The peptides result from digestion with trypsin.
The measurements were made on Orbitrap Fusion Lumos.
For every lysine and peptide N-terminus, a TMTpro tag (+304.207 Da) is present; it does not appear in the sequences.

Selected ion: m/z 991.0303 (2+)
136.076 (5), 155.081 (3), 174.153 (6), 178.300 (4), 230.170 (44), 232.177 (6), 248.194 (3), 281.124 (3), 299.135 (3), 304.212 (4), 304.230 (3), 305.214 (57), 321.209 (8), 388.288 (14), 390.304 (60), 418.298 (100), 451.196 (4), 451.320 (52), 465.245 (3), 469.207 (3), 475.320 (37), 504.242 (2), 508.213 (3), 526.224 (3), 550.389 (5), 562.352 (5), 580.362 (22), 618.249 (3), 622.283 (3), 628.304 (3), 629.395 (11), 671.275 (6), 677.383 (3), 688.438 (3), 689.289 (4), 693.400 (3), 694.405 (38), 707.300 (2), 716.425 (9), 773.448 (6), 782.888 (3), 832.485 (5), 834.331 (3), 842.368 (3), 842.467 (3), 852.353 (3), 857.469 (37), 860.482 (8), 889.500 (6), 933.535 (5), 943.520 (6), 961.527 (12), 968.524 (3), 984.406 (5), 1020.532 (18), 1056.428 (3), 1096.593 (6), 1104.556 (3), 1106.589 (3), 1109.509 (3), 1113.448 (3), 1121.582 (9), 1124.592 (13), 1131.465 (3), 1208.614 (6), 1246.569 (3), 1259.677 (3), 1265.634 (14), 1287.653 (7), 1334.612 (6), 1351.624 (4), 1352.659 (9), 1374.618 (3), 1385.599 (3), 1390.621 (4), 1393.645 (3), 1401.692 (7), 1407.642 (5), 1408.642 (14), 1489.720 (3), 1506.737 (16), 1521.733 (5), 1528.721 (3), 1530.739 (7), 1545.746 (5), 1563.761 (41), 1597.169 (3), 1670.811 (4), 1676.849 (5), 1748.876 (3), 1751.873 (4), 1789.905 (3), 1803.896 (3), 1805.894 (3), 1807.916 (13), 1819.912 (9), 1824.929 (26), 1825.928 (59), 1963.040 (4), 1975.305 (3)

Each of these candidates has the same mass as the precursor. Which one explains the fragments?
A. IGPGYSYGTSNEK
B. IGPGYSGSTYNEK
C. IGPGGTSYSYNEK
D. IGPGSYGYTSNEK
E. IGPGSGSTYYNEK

Selected: E, IGPGSGSTYYNEK.

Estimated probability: 99%
Ions assigned: 418.298 (b1+), 390.304 (a1+), 305.214 (intact tag), 451.320 (y1+), 1563.761 (y12+), 694.405 (y3+), 475.320 (b2+), 857.469 (y4+), 580.362 (y2+), 1020.532 (y5+), 1506.737 (y11+), 1265.634 (y8+), 1124.592 (b9+), 961.527 (b8+), 629.395 (b4+), 716.425 (b5+), 1121.582 (y6+), 1352.659 (y9+), 860.482 (b7+), 1401.692 (b11+), 1287.653 (b10+), 1530.739 (b12+), 1096.593 (a9+), 1208.614 (y7+), 773.448 (b6+), 943.520 (b8-H2O+), 136.076 (imm Y), 562.352 (y2-H2O+), 933.535 (a8+), 1545.746 (y12-H2O+), 832.485 (a7+), 1106.589 (b9-H2O+), 299.135 (internal GPGS), 842.467 (b7-H2O+), 155.081 (internal GP), 1489.720 (y11-NH3+), 677.383 (y3-NH3+), 1104.556 (y6-NH3+)